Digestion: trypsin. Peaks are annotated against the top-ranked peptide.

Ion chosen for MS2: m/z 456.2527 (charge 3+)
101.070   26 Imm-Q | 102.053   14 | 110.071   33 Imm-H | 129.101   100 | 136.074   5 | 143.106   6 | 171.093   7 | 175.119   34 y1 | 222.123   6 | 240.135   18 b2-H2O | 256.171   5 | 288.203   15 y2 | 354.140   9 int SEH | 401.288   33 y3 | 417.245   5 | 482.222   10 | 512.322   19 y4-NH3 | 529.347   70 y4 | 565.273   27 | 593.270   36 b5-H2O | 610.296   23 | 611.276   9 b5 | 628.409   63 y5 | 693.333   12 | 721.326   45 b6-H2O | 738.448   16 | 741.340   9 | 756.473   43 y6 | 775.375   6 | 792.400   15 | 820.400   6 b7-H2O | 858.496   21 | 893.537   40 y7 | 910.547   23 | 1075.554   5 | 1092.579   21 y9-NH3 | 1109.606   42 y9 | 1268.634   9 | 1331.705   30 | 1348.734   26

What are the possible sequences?
EKSEHQVQLIR
Certainty: confident